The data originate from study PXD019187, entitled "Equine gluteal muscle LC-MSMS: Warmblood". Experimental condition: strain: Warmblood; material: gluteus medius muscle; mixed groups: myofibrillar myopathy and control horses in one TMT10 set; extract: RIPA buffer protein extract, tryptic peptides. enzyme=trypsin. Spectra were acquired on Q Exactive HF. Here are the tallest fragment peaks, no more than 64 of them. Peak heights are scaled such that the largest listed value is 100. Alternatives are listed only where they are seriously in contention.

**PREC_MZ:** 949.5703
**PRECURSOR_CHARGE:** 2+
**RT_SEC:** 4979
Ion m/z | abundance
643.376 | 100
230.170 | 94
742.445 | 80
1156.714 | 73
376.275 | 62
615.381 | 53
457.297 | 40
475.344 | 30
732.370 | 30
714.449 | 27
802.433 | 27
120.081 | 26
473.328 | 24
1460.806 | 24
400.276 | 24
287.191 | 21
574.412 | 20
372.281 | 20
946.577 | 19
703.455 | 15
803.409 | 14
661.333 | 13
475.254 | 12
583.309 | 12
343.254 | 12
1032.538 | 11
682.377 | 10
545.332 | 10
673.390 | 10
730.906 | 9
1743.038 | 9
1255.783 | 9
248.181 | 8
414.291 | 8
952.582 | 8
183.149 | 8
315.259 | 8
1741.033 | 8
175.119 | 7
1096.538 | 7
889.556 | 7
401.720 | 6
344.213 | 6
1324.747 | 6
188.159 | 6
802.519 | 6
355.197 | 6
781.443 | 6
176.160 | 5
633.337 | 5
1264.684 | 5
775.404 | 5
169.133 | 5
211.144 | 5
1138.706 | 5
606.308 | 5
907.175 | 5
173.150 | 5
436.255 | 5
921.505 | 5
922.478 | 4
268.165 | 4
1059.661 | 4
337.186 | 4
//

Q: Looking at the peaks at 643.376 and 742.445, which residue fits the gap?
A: Here the gap is 99.069, a match for valine (V) with its residue mass of 99.068.

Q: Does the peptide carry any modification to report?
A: Yes, as follows: a TMT 6/10/11-plex tag on the N-terminus and a TMT 6/10/11-plex tag on K14.

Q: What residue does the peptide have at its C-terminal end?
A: That is lysine (K).

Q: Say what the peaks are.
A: y1+ = 376.275, y2+ = 475.344, y3+ = 574.412, y4+ = 703.455, y5+ = 802.519, y6+ = 889.556, y7+ = 946.577, y8+ = 1059.661, y9+ = 1156.714, y10+ = 1255.783, b1+ = 287.191, b2+ = 400.276, b3+ = 457.297, b4+ = 643.376, b5+ = 742.445, b7+ = 952.582, b11+ = 1324.747, y9-H2O+ = 1138.706, a2+ = 372.281, a4+ = 615.381, a5+ = 714.449, int PI-CO = 183.149, int PI = 211.144, int PIG = 268.165, int PIGS = 355.197, int PIGSVE = 583.309, tag ion = 230.170

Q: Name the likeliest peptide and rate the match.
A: (+229.16)-GIGWVPIGSVEVVK(+229.16) 95%

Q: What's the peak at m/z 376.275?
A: mz=376.275; ion=y1+; description=the last residue (K), charge 1+

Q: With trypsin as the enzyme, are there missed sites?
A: Missed cleavages: none.